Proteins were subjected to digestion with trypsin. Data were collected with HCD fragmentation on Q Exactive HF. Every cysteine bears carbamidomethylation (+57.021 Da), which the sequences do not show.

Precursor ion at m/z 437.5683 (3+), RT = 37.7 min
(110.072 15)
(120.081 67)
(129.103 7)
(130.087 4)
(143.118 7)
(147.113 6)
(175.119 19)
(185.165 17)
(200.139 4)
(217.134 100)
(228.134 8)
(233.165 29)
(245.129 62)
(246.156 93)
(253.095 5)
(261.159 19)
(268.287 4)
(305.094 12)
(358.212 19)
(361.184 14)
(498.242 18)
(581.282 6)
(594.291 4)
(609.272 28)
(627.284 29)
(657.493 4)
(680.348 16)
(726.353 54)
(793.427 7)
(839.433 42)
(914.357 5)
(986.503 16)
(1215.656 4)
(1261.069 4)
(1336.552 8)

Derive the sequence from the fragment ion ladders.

Given a precursor m/z of 437.5683 and a charge of 3+, the neutral mass equals 1309.683 Da.

y ladder from the C-terminus, baseline water + proton = 19.018:
y1 175.119: +156.101 = R
y2 246.156: +71.037 = A
y3 361.184: +115.028 = D
y4 498.242: +137.058 = H
y5 627.284: +129.042 = a gap consistent with E
y6 726.353: +99.069 = V
y7 839.433: +113.080 = L/I
y8 986.503: +147.070 = F
Final y -> MH+: 324.19 = residues left unassigned

Sequence with mass gaps: <324.19>FLV<129.042>HDAR. Read L as L or I.

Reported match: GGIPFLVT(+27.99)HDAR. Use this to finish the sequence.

- GGIP: calculated 324.180, observed 324.19
- T(+27.99): calculated 129.043, observed 129.042
Its calculated mass is 1309.678 Da, and the precursor gives 1309.683.

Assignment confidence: good, 90%
What each peak is:
- 110.072: immonium H
- 120.081: immonium F
- 175.119: y1
- 200.139: a3
- 217.134: internal PF-CO
- 228.134: b3
- 233.165: internal FL-CO
- 245.129: internal PF
- 246.156: y2
- 253.095: internal HD
- 261.159: internal FL
- 358.212: internal IPF
- 361.184: y3
- 498.242: y4
- 609.272: y5-H2O
- 627.284: y5
- 726.353: y6
- 839.433: y7
- 986.503: y8